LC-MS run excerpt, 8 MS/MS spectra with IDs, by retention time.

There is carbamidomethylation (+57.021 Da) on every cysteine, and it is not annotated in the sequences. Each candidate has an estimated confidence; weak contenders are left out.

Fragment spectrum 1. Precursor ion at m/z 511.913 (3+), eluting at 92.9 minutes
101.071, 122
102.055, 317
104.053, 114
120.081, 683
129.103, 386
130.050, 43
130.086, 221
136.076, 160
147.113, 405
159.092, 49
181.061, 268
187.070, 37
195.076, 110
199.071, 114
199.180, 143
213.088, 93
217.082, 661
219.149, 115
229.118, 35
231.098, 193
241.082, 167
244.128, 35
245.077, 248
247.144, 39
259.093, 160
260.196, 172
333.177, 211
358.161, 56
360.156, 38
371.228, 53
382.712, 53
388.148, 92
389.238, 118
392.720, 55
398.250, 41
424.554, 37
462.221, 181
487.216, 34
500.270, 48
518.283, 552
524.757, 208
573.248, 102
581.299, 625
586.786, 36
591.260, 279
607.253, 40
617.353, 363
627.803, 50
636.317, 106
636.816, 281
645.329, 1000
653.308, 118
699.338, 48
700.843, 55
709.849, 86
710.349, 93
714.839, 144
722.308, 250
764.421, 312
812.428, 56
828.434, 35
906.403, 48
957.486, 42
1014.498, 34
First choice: DEQIRGLMEEGEK
How sure: firm
Other contenders: -
Calculated monoisotopic mass: 1532.7141 Da | Order not fixed by the main ion series: R5-G6, G11-E12
Assigned peaks:
101.071, 122 = imm. Q
102.055, 317 = imm. E
104.053, 114 = imm. M
120.081, 683 = unassigned
129.103, 386 = y1-H2O
130.050, 43 = unassigned
130.086, 221 = y1-NH3
136.076, 160 = unassigned
147.113, 405 = y1
159.092, 49 = unassigned
181.061, 268 = unassigned
187.070, 37 = internal EG
195.076, 110 = unassigned
199.071, 114 = unassigned
199.180, 143 = unassigned
213.088, 93 = unassigned
217.082, 661 = a2
219.149, 115 = unassigned
229.118, 35 = unassigned
231.098, 193 = internal EE-CO
241.082, 167 = internal EE-H2O
244.128, 35 = unassigned
245.077, 248 = b2
247.144, 39 = unassigned
259.093, 160 = internal EE
260.196, 172 = unassigned
333.177, 211 = y3
358.161, 56 = unassigned
360.156, 38 = unassigned
371.228, 53 = unassigned
382.712, 53 = unassigned
388.148, 92 = unassigned
389.238, 118 = unassigned
392.720, 55 = unassigned
398.250, 41 = internal QIR
424.554, 37 = unassigned
462.221, 181 = y4
487.216, 34 = unassigned
500.270, 48 = unassigned
518.283, 552 = unassigned
524.757, 208 = y9²⁺
573.248, 102 = y5-H2O
581.299, 625 = y10²⁺
586.786, 36 = unassigned
591.260, 279 = y5
607.253, 40 = unassigned
617.353, 363 = unassigned
627.803, 50 = unassigned
636.317, 106 = y11-H2O²⁺
636.816, 281 = y11-NH3²⁺
645.329, 1000 = y11²⁺
653.308, 118 = unassigned
699.338, 48 = b6
700.843, 55 = y12-H2O²⁺
709.849, 86 = y12²⁺
710.349, 93 = y12²⁺ M+1
714.839, 144 = unassigned
722.308, 250 = y6
764.421, 312 = unassigned
812.428, 56 = b7
828.434, 35 = unassigned
906.403, 48 = unassigned
957.486, 42 = unassigned
1014.498, 34 = unassigned

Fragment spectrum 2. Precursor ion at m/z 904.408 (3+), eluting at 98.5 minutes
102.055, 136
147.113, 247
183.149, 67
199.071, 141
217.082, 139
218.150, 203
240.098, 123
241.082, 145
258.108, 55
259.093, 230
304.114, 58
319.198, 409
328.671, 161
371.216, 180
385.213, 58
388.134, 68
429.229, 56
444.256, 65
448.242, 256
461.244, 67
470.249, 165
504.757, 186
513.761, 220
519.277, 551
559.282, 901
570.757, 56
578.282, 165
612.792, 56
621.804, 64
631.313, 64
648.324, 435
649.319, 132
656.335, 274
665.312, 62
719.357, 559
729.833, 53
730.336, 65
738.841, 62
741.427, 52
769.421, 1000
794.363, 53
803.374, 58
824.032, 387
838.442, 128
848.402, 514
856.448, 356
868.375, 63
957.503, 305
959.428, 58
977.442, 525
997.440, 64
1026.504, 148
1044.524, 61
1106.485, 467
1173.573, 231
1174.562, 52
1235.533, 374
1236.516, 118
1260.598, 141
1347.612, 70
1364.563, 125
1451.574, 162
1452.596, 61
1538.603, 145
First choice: TRVSDPISTSESSEEEEEAEAETAK
How sure: firm
Other contenders: -
Calculated monoisotopic mass: 2710.1941 Da | Order not fixed by the main ion series: T1-S4
Assigned peaks:
102.055, 136 = imm. E
147.113, 247 = y1
183.149, 67 = unassigned
199.071, 141 = internal SE-H2O
217.082, 139 = internal SE
218.150, 203 = y2
240.098, 123 = unassigned
241.082, 145 = internal EE-H2O
258.108, 55 = unassigned
259.093, 230 = internal EE
304.114, 58 = internal SES
319.198, 409 = y3
328.671, 161 = b6²⁺
371.216, 180 = unassigned
385.213, 58 = b7²⁺
388.134, 68 = internal EEE
429.229, 56 = unassigned
444.256, 65 = b4
448.242, 256 = y4
461.244, 67 = unassigned
470.249, 165 = b9-H2O²⁺
504.757, 186 = unassigned
513.761, 220 = b10-H2O²⁺
519.277, 551 = y5
559.282, 901 = b5
570.757, 56 = unassigned
578.282, 165 = b11-H2O²⁺
612.792, 56 = unassigned
621.804, 64 = b12-H2O²⁺
631.313, 64 = unassigned
648.324, 435 = y6
649.319, 132 = unassigned
656.335, 274 = b6
665.312, 62 = b13-H2O²⁺
719.357, 559 = y7
729.833, 53 = b14-H2O²⁺
730.336, 65 = b14-NH3²⁺
738.841, 62 = b14²⁺
741.427, 52 = a7
769.421, 1000 = b7
794.363, 53 = b15-H2O²⁺
803.374, 58 = b15²⁺
824.032, 387 = unassigned
838.442, 128 = b8-H2O
848.402, 514 = y8
856.448, 356 = b8
868.375, 63 = unassigned
957.503, 305 = b9
959.428, 58 = y9-H2O
977.442, 525 = y9
997.440, 64 = unassigned
1026.504, 148 = unassigned
1044.524, 61 = b10
1106.485, 467 = y10
1173.573, 231 = b11
1174.562, 52 = unassigned
1235.533, 374 = y11
1236.516, 118 = unassigned
1260.598, 141 = b12
1347.612, 70 = unassigned
1364.563, 125 = y12
1451.574, 162 = unassigned
1452.596, 61 = unassigned
1538.603, 145 = unassigned

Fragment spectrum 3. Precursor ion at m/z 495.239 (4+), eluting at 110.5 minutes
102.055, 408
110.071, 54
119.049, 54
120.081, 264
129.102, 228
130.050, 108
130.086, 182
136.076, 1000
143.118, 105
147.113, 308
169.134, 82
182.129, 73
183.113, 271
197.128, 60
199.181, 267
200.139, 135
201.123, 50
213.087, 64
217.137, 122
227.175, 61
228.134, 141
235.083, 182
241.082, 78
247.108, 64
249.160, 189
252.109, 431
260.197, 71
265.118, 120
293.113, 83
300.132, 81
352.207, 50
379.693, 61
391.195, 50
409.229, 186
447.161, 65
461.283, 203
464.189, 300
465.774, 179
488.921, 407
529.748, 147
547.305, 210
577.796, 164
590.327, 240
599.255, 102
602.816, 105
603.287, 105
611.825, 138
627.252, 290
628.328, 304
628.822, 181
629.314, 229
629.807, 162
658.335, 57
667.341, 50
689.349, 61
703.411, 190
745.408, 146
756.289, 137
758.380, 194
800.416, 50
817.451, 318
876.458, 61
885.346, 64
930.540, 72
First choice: NHPDYEEYINLEGTRK
How sure: firm
Other contenders: -
Calculated monoisotopic mass: 1976.9228 Da | Order not fixed by the main ion series: N1-H2, P3-D4, G13-R15
Assigned peaks:
102.055, 408 = imm. E
110.071, 54 = imm. H
119.049, 54 = unassigned
120.081, 264 = unassigned
129.102, 228 = y1-H2O
130.050, 108 = unassigned
130.086, 182 = y1-NH3
136.076, 1000 = imm. Y
143.118, 105 = unassigned
147.113, 308 = y1
169.134, 82 = unassigned
182.129, 73 = unassigned
183.113, 271 = unassigned
197.128, 60 = unassigned
199.181, 267 = unassigned
200.139, 135 = internal IN-CO
201.123, 50 = unassigned
213.087, 64 = internal PD
217.137, 122 = unassigned
227.175, 61 = unassigned
228.134, 141 = internal IN
235.083, 182 = b2-NH3
241.082, 78 = unassigned
247.108, 64 = unassigned
249.160, 189 = unassigned
252.109, 431 = b2
260.197, 71 = unassigned
265.118, 120 = internal YE-CO
293.113, 83 = internal YE
300.132, 81 = unassigned
352.207, 50 = y6²⁺
379.693, 61 = unassigned
391.195, 50 = internal YIN
409.229, 186 = y7²⁺
447.161, 65 = b4-NH3
461.283, 203 = y4
464.189, 300 = b4
465.774, 179 = y8²⁺
488.921, 407 = unassigned
529.748, 147 = unassigned
547.305, 210 = y9²⁺
577.796, 164 = unassigned
590.327, 240 = y5
599.255, 102 = a5
602.816, 105 = y10-H2O²⁺
603.287, 105 = unassigned
611.825, 138 = y10²⁺
627.252, 290 = b5
628.328, 304 = unassigned
628.822, 181 = unassigned
629.314, 229 = unassigned
629.807, 162 = unassigned
658.335, 57 = unassigned
667.341, 50 = y11-H2O²⁺
689.349, 61 = unassigned
703.411, 190 = y6
745.408, 146 = unassigned
756.289, 137 = b6
758.380, 194 = unassigned
800.416, 50 = y7-NH3
817.451, 318 = y7
876.458, 61 = unassigned
885.346, 64 = b7
930.540, 72 = y8

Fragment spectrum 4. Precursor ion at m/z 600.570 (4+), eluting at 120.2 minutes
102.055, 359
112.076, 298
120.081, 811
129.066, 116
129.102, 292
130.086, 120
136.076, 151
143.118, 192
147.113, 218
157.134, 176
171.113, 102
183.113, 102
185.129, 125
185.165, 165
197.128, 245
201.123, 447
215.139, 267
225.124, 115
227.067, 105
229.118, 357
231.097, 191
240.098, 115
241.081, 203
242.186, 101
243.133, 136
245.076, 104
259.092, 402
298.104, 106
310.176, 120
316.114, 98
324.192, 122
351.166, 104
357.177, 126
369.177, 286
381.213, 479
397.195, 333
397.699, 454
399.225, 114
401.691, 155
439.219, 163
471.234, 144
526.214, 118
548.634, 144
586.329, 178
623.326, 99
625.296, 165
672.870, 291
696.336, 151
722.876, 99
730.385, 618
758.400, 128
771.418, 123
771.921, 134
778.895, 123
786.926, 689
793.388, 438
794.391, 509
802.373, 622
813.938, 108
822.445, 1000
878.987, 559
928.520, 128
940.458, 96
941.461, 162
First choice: EDAVEVLAIDNTSVRNRQIEK
How sure: good
Other contenders: -
Calculated monoisotopic mass: 2398.2452 Da | Order not fixed by the main ion series: E1-D2, V4-E5, N11-E20
Assigned peaks:
102.055, 359 = a1
112.076, 298 = unassigned
120.081, 811 = unassigned
129.066, 116 = unassigned
129.102, 292 = y1-H2O
130.086, 120 = y1-NH3
136.076, 151 = unassigned
143.118, 192 = unassigned
147.113, 218 = y1
157.134, 176 = unassigned
171.113, 102 = unassigned
183.113, 102 = unassigned
185.129, 125 = unassigned
185.165, 165 = unassigned
197.128, 245 = unassigned
201.123, 447 = unassigned
215.139, 267 = unassigned
225.124, 115 = unassigned
227.067, 105 = b2-H2O
229.118, 357 = unassigned
231.097, 191 = unassigned
240.098, 115 = unassigned
241.081, 203 = unassigned
242.186, 101 = unassigned
243.133, 136 = unassigned
245.076, 104 = b2
259.092, 402 = unassigned
298.104, 106 = b3-H2O
310.176, 120 = unassigned
316.114, 98 = b3
324.192, 122 = unassigned
351.166, 104 = unassigned
357.177, 126 = unassigned
369.177, 286 = unassigned
381.213, 479 = unassigned
397.195, 333 = unassigned
397.699, 454 = unassigned
399.225, 114 = internal AVEV
401.691, 155 = unassigned
439.219, 163 = unassigned
471.234, 144 = unassigned
526.214, 118 = b5-H2O
548.634, 144 = y14³⁺
586.329, 178 = y15³⁺
623.326, 99 = unassigned
625.296, 165 = unassigned
672.870, 291 = y11²⁺
696.336, 151 = unassigned
722.876, 99 = unassigned
730.385, 618 = y12²⁺
758.400, 128 = unassigned
771.418, 123 = unassigned
771.921, 134 = unassigned
778.895, 123 = unassigned
786.926, 689 = y13²⁺
793.388, 438 = unassigned
794.391, 509 = unassigned
802.373, 622 = unassigned
813.938, 108 = y14-NH3²⁺
822.445, 1000 = y14²⁺
878.987, 559 = y15²⁺
928.520, 128 = y16²⁺
940.458, 96 = unassigned
941.461, 162 = unassigned

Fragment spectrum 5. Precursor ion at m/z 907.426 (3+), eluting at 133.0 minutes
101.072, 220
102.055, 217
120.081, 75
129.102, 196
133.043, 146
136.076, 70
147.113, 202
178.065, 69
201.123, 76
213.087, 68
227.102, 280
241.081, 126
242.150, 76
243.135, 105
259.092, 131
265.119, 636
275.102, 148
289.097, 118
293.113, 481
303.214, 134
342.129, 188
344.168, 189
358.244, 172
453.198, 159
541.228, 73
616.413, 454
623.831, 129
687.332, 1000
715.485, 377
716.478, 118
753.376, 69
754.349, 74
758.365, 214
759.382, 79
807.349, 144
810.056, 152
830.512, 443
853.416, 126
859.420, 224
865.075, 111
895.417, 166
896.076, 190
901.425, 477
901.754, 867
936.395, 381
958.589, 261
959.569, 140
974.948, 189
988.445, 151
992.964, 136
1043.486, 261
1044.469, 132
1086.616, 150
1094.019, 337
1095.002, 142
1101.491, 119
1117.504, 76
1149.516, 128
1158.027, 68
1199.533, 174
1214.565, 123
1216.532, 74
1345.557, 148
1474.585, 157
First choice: EYLQTHWEEEECQQDVSLLRK
How sure: firm
Other contenders: -
Calculated monoisotopic mass: 2719.2548 Da | Order not fixed by the main ion series: E1-Y2, W7-E9, S17-L19
Assigned peaks:
101.072, 220 = imm. Q
102.055, 217 = a1
120.081, 75 = unassigned
129.102, 196 = y1-H2O
133.043, 146 = imm. C(cam)
136.076, 70 = imm. Y
147.113, 202 = y1
178.065, 69 = unassigned
201.123, 76 = internal SL
213.087, 68 = unassigned
227.102, 280 = unassigned
241.081, 126 = internal EE-H2O
242.150, 76 = internal LQ
243.135, 105 = unassigned
259.092, 131 = internal EE
265.119, 636 = a2
275.102, 148 = b2-H2O
289.097, 118 = internal CQ
293.113, 481 = b2
303.214, 134 = y2
342.129, 188 = unassigned
344.168, 189 = unassigned
358.244, 172 = y6²⁺
453.198, 159 = unassigned
541.228, 73 = unassigned
616.413, 454 = y5
623.831, 129 = y10²⁺
687.332, 1000 = unassigned
715.485, 377 = y6
716.478, 118 = unassigned
753.376, 69 = unassigned
754.349, 74 = b6-H2O
758.365, 214 = unassigned
759.382, 79 = unassigned
807.349, 144 = unassigned
810.056, 152 = y19³⁺
830.512, 443 = y7
853.416, 126 = unassigned
859.420, 224 = unassigned
865.075, 111 = unassigned
895.417, 166 = unassigned
896.076, 190 = unassigned
901.425, 477 = prec-H2O³⁺
901.754, 867 = prec-NH3³⁺
936.395, 381 = unassigned
958.589, 261 = unassigned
959.569, 140 = unassigned
974.948, 189 = y15²⁺
988.445, 151 = unassigned
992.964, 136 = unassigned
1043.486, 261 = y16²⁺
1044.469, 132 = unassigned
1086.616, 150 = y9
1094.019, 337 = y17²⁺
1095.002, 142 = unassigned
1101.491, 119 = unassigned
1117.504, 76 = unassigned
1149.516, 128 = y18-NH3²⁺
1158.027, 68 = y18²⁺
1199.533, 174 = unassigned
1214.565, 123 = y19²⁺
1216.532, 74 = b9
1345.557, 148 = b10
1474.585, 157 = b11

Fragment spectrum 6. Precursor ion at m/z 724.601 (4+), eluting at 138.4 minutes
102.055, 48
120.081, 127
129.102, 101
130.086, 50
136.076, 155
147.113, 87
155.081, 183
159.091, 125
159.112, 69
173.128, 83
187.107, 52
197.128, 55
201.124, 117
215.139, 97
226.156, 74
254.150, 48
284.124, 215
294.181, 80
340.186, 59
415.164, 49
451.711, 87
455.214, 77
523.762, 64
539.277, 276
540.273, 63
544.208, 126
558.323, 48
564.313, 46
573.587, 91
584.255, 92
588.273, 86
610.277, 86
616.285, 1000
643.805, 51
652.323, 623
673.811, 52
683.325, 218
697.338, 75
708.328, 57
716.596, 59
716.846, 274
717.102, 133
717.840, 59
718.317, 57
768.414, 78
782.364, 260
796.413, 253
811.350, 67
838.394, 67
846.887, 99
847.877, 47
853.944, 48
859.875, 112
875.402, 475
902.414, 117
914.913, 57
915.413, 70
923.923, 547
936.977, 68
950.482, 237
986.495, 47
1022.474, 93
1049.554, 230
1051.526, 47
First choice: IPLEDEVPGVPGEMEPEPGYRGDREK
How sure: good
Other contenders: -
Calculated monoisotopic mass: 2894.3756 Da | Order not fixed by the main ion series: I1-E6, P8-G9, P16-E17, P18-E25
Assigned peaks:
102.055, 48 = imm. E
120.081, 127 = unassigned
129.102, 101 = y1-H2O
130.086, 50 = y1-NH3
136.076, 155 = imm. Y
147.113, 87 = y1
155.081, 183 = internal PG
159.091, 125 = unassigned
159.112, 69 = unassigned
173.128, 83 = unassigned
187.107, 52 = unassigned
197.128, 55 = internal VP
201.124, 117 = unassigned
215.139, 97 = unassigned
226.156, 74 = unassigned
254.150, 48 = internal VPG
284.124, 215 = internal PGE
294.181, 80 = unassigned
340.186, 59 = internal PLE
415.164, 49 = internal PGEM
451.711, 87 = unassigned
455.214, 77 = internal PLED
523.762, 64 = unassigned
539.277, 276 = y9²⁺
540.273, 63 = unassigned
544.208, 126 = internal PGEME
558.323, 48 = unassigned
564.313, 46 = unassigned
573.587, 91 = unassigned
584.255, 92 = internal PLEDE
588.273, 86 = unassigned
610.277, 86 = unassigned
616.285, 1000 = y16³⁺
643.805, 51 = y11-NH3²⁺
652.323, 623 = y11²⁺
673.811, 52 = unassigned
683.325, 218 = internal PLEDEV
697.338, 75 = b6
708.328, 57 = y12-NH3²⁺
716.596, 59 = unassigned
716.846, 274 = y12²⁺
717.102, 133 = unassigned
717.840, 59 = unassigned
718.317, 57 = unassigned
768.414, 78 = a7
782.364, 260 = y13²⁺
796.413, 253 = b7
811.350, 67 = unassigned
838.394, 67 = unassigned
846.887, 99 = y14²⁺
847.877, 47 = unassigned
853.944, 48 = unassigned
859.875, 112 = unassigned
875.402, 475 = y15²⁺
902.414, 117 = unassigned
914.913, 57 = y16-H2O²⁺
915.413, 70 = y16-NH3²⁺
923.923, 547 = y16²⁺
936.977, 68 = unassigned
950.482, 237 = b9
986.495, 47 = unassigned
1022.474, 93 = unassigned
1049.554, 230 = b10
1051.526, 47 = unassigned

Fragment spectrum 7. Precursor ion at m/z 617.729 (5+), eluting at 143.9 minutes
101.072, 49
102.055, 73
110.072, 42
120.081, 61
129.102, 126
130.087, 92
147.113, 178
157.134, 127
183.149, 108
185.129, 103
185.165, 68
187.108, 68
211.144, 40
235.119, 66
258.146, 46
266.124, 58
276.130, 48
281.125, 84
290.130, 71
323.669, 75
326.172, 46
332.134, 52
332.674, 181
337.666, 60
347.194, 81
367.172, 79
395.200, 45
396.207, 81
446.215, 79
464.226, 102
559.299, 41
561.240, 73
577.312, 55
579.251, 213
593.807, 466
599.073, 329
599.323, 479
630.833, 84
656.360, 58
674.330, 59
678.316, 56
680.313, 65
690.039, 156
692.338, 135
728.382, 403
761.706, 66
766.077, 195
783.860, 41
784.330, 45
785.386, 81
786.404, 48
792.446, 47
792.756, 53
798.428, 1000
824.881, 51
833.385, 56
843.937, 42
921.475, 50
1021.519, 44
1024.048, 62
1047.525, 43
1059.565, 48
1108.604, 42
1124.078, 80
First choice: DPHQTLPLDTPRDISLVPTRQEVEAEK
How sure: good
Other contenders: -
Calculated monoisotopic mass: 3083.5887 Da | Order not fixed by the main ion series: D1-T5, P11-V17, P18-E24, A25-E26
Assigned peaks:
101.072, 49 = imm. Q
102.055, 73 = imm. E
110.072, 42 = imm. H
120.081, 61 = unassigned
129.102, 126 = y1-H2O
130.087, 92 = y1-NH3
147.113, 178 = y1
157.134, 127 = unassigned
183.149, 108 = internal LP-CO
185.129, 103 = unassigned
185.165, 68 = unassigned
187.108, 68 = unassigned
211.144, 40 = internal LP
235.119, 66 = internal PH
258.146, 46 = y2-H2O
266.124, 58 = internal HQ
276.130, 48 = unassigned
281.125, 84 = b5-H2O²⁺
290.130, 71 = b5²⁺
323.669, 75 = unassigned
326.172, 46 = internal PLD
332.134, 52 = b3-H2O
332.674, 181 = unassigned
337.666, 60 = b6-H2O²⁺
347.194, 81 = y3
367.172, 79 = internal HQT
395.200, 45 = b7²⁺
396.207, 81 = y10³⁺
446.215, 79 = unassigned
464.226, 102 = internal PHQT
559.299, 41 = unassigned
561.240, 73 = b5-H2O
577.312, 55 = internal PHQTL
579.251, 213 = b5
593.807, 466 = y10²⁺
599.073, 329 = unassigned
599.323, 479 = unassigned
630.833, 84 = unassigned
656.360, 58 = y17³⁺
674.330, 59 = b6-H2O
678.316, 56 = unassigned
680.313, 65 = unassigned
690.039, 156 = y18³⁺
692.338, 135 = b6
728.382, 403 = y19³⁺
761.706, 66 = unassigned
766.077, 195 = y20³⁺
783.860, 41 = unassigned
784.330, 45 = unassigned
785.386, 81 = unassigned
786.404, 48 = unassigned
792.446, 47 = unassigned
792.756, 53 = unassigned
798.428, 1000 = y21³⁺
824.881, 51 = unassigned
833.385, 56 = unassigned
843.937, 42 = unassigned
921.475, 50 = unassigned
1021.519, 44 = unassigned
1024.048, 62 = unassigned
1047.525, 43 = unassigned
1059.565, 48 = unassigned
1108.604, 42 = unassigned
1124.078, 80 = unassigned

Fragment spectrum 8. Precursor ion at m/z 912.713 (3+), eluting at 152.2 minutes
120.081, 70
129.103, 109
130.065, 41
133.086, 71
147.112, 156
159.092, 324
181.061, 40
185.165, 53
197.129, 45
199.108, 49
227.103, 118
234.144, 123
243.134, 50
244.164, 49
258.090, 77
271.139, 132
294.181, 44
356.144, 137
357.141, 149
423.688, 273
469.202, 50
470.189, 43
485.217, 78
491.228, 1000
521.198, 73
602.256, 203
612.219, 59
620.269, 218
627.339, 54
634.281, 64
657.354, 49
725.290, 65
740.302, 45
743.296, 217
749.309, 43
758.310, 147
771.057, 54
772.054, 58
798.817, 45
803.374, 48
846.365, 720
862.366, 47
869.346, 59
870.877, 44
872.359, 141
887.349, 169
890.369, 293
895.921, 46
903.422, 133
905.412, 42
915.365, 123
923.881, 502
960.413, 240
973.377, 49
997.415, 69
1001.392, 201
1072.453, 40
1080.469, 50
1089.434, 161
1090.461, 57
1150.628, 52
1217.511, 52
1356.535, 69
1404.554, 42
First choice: EEGGPCLFPGSDSWQENPEEPCSK
How sure: firm
Other contenders: -
Calculated monoisotopic mass: 2735.1116 Da | Order not fixed by the main ion series: E1-P5, C6-L7, P9-W14, Q15-E16, P21-C22
Assigned peaks:
120.081, 70 = imm. F
129.103, 109 = y1-H2O
130.065, 41 = unassigned
133.086, 71 = unassigned
147.112, 156 = y1
159.092, 324 = imm. W
181.061, 40 = unassigned
185.165, 53 = unassigned
197.129, 45 = unassigned
199.108, 49 = internal PE-CO
227.103, 118 = internal PE
234.144, 123 = y2
243.134, 50 = unassigned
244.164, 49 = unassigned
258.090, 77 = internal PC
271.139, 132 = unassigned
294.181, 44 = unassigned
356.144, 137 = internal PEE
357.141, 149 = internal PGSD
423.688, 273 = y7²⁺
469.202, 50 = internal QENP
470.189, 43 = b5
485.217, 78 = unassigned
491.228, 1000 = y4
521.198, 73 = unassigned
602.256, 203 = y5-H2O
612.219, 59 = unassigned
620.269, 218 = y5
627.339, 54 = unassigned
634.281, 64 = unassigned
657.354, 49 = unassigned
725.290, 65 = b7-H2O
740.302, 45 = unassigned
743.296, 217 = b7
749.309, 43 = y6
758.310, 147 = unassigned
771.057, 54 = unassigned
772.054, 58 = unassigned
798.817, 45 = unassigned
803.374, 48 = unassigned
846.365, 720 = y7
862.366, 47 = unassigned
869.346, 59 = unassigned
870.877, 44 = unassigned
872.359, 141 = b8-H2O
887.349, 169 = unassigned
890.369, 293 = b8
895.921, 46 = unassigned
903.422, 133 = unassigned
905.412, 42 = unassigned
915.365, 123 = y16-NH3²⁺
923.881, 502 = y16²⁺
960.413, 240 = y8
973.377, 49 = unassigned
997.415, 69 = y17²⁺
1001.392, 201 = unassigned
1072.453, 40 = unassigned
1080.469, 50 = unassigned
1089.434, 161 = unassigned
1090.461, 57 = unassigned
1150.628, 52 = unassigned
1217.511, 52 = y10
1356.535, 69 = unassigned
1404.554, 42 = unassigned

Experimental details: This one is from Homo sapiens. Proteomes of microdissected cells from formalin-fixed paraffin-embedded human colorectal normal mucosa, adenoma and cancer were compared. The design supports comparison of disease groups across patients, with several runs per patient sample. The sample: material: colorectal tissue, microdissected cells (FFPE); clinical group: cancer. Proteins were subjected to digestion with trypsin. Acquired with HCD fragmentation.